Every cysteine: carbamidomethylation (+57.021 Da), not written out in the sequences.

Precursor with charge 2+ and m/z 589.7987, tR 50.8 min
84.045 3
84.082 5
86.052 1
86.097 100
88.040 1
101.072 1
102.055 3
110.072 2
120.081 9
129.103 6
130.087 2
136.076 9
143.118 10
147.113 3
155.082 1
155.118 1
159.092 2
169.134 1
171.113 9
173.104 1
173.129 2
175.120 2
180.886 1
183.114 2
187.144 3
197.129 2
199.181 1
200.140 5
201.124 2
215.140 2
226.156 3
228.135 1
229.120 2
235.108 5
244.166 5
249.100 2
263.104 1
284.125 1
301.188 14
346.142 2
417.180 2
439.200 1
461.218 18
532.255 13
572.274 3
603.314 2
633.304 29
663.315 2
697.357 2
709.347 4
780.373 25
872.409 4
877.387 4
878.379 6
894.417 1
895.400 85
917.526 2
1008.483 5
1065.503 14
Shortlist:
1. LGIN[+0.9840]FTACGPK (0.99)
Modifications: deamidation on N4; Molecular formula: C52H83N13O16S; Calculated mass: 1177.5801 Da; Explained intensity: 84%; Bond coverage: 10 of 10; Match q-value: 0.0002; Precursor neutral mass: 1177.583 Da
Assigned peaks:
ion	m/z
Imm-K-NH3	84.082
Imm-L/I	86.097
Imm-F	120.081
y1-H2O	129.103
y1-NH3	130.087
a2	143.118
y1	147.113
int. GP	155.082
b2	171.113
int. IN[+0.9840]-CO	201.124
y2-H2O	226.156
int. IN[+0.9840]	229.120
int. N[+0.9840]F-CO	235.108
y2	244.166
int. N[+0.9840]F	263.104
y3	301.188
y8-H2O++	439.200
y4	461.218
y5	532.255
y6	633.304
y7	780.373
y8-H2O	877.387
y8-NH3	878.379
y8	895.400
y9	1008.483
y10	1065.503

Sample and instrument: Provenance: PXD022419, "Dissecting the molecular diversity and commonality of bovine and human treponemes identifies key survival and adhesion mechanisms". Experimental condition: organism: Treponema phagedenis; material: cell pellet. Digest: trypsin. The experiment used Q Exactive as its mass spectrometer.